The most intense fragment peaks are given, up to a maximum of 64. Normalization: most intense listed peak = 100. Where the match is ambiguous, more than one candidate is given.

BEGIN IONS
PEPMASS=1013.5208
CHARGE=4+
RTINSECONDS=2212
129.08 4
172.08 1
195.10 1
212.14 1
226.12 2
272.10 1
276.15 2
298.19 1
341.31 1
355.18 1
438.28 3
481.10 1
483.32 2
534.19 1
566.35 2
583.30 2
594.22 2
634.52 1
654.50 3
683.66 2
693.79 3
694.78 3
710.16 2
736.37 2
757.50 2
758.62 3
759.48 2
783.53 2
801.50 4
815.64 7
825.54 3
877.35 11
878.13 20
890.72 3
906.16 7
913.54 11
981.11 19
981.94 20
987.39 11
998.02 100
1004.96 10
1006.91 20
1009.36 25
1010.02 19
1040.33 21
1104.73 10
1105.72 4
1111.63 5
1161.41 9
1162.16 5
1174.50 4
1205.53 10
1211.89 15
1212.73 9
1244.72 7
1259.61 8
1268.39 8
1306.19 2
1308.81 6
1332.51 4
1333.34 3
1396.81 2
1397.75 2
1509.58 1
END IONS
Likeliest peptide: KM[Oxidation]QQENMKPQEQLTLEPYERDHAVVVGVYRPPPK - leaning, 65%; KMQQENM[Oxidation]KPQEQLTLEPYERDHAVVVGVYRPPPK - doubtful, 35%
The peaks do not settle the modification site.
Organism: Mus musculus
Precursor neutral mass: 4050.054 Da
Peak identities for the first candidate:
129.08  y1-H2O
226.12  y2-H2O
276.15  b2
438.28  y4
594.22  y5
693.79  y18 3+
694.78  b11 2+
757.50  y6
815.64  b13 2+
913.54  y8
981.11  b24 3+
987.39  b16 2+
1006.91  y26 3+
1009.36  precursor-H2O 4+
1040.33  y18 2+
1104.73  y19 2+
1111.63  y10
1161.41  y20 2+
1205.53  b30 3+
1211.89  y21 2+
1268.39  y22 2+
1332.51  y23 2+

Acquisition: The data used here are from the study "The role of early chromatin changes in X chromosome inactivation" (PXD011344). Taxonomy: Mus musculus. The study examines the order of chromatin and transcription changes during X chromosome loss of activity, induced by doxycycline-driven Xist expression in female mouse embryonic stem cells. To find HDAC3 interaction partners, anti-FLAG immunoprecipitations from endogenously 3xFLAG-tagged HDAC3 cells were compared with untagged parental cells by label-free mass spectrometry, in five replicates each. Conditions of this sample: strain: TX1072 female embryonic stem cell line or derived clone; material: embryonic stem cell nuclear extract; extract: anti-FLAG immunoprecipitation, on-bead digest. Enzymatic digestion was performed using trypsin. Acquired on Orbitrap Fusion with HCD. Fragment tolerance: 0.5 m/z.